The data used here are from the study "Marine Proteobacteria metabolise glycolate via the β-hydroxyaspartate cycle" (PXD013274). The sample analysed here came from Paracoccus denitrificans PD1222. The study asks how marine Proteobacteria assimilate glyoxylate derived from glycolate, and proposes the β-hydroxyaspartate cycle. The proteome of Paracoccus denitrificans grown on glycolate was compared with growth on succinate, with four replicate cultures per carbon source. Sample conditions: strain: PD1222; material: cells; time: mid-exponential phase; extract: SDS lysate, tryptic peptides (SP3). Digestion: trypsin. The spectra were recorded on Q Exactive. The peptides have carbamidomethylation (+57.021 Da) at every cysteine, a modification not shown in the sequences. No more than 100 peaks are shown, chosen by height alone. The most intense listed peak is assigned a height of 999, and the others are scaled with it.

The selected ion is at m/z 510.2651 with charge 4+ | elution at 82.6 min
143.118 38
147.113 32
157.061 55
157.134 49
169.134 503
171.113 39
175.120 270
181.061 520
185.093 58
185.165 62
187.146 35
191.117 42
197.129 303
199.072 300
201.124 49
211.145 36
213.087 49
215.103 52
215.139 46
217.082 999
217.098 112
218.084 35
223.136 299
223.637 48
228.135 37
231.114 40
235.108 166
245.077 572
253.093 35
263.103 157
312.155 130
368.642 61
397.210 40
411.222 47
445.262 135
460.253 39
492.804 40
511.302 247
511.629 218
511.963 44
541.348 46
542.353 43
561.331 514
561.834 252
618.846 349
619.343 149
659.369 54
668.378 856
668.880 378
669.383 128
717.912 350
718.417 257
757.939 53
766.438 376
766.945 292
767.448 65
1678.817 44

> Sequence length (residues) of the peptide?
Residue count: 17.

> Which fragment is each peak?
y_1 (175.120), y_3 (445.262), y_3++ (223.136), y_5 (659.369), y_8++ (492.804), y_9++ (561.331), y_10++ (618.846), y_11++ (668.378), y_12++ (717.912), y_13++ (766.438), b_2 (245.077), a_2 (217.082), internal-PV-CO (169.134), internal-DP-CO (185.093), internal-PV (197.129), internal-DP (213.087), internal-VD (215.103), internal-FD-CO (235.108), internal-DH (253.093), internal-FD (263.103), internal-DPV (312.155), internal-DPVV (411.222), a_2 M+1 (218.084), y_3++ M+1 (223.637), y_9++ M+1 (561.834), y_10++ M+1 (619.343), y_11++ M+1 (668.880), y_11++ M+2 (669.383), y_12++ M+1 (718.417), y_13++ M+1 (766.945), y_13++ M+2 (767.448)

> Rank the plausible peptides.
DEFDPVVDHLVLVDNRR
Probability: 99%